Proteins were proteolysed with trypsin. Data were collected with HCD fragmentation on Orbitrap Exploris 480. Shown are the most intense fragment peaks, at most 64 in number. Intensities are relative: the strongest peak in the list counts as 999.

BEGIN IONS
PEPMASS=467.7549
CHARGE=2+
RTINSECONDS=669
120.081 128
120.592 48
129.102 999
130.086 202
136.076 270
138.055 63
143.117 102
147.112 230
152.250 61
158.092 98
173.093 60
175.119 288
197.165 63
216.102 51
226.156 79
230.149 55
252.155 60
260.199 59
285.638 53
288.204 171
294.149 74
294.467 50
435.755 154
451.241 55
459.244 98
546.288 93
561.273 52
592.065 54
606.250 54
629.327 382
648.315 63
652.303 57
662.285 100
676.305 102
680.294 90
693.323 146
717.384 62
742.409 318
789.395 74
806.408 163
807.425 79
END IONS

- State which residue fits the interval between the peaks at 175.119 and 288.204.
  The gap amounts to 113.085; the matching residue is leucine or isoleucine (L/I) at residue mass 113.084.

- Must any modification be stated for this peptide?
  Yes. The peptide carries the following: oxidation on M3.

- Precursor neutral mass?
  In daltons, 933.495, from (m/z − 1.00728) × 2.

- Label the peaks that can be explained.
  175.119 is y1 +R; 288.204 is y2 +I; 546.288 is y4 +EE; 693.323 is y5 +M(ox); 806.408 is y6 +L; 158.092 is y1-NH3; 629.327 is y5-CH4SO; 676.305 is y5-NH3; 742.409 is y6-CH4SO; 435.755 is precursor-CH4SO²⁺; 459.244 is precursor-NH3²⁺

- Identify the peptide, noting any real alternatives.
  KLM(ox)EEIR
Probability: 0.99

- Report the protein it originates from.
  Chaperone protein ClpC1, chloroplastic (CLPC1, Q9FI56), residues 357 to 363 (not unique: other genes encoding it, 4).

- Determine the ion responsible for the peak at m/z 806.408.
  Identity of m/z 806.408: y6 - the last 6 residues (LMEEIR), charge 1+.